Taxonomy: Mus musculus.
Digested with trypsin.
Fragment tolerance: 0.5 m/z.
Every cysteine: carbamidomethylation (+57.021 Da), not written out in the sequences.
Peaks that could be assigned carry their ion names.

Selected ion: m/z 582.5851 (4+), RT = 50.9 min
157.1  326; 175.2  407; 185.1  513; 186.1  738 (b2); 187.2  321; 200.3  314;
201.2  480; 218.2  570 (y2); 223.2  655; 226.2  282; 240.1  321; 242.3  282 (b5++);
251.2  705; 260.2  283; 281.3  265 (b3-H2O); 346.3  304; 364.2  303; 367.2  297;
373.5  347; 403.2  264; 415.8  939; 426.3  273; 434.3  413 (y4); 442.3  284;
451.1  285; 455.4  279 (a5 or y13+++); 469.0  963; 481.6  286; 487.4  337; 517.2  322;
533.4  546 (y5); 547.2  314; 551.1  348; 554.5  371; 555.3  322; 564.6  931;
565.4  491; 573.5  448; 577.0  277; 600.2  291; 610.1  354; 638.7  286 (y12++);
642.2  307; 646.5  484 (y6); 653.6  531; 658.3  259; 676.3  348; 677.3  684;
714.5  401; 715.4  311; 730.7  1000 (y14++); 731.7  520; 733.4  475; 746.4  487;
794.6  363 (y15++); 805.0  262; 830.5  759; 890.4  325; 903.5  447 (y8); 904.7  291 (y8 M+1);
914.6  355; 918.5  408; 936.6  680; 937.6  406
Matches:
* GKLALQEKPSTGTLEKLVSEAK (prob. 99%)
Elemental formula: C102H179N27O34; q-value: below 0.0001; Protein: Glypican-1 (Gpc1, Q9QZF2); Organism: Mus musculus; Neutral mass: 2326.311 Da; Residues whose order the peaks leave open: G1-K2, L3-L5, Q6-E7, P9-S10, T11-L14, E15-K16, S19-E20, A21-K22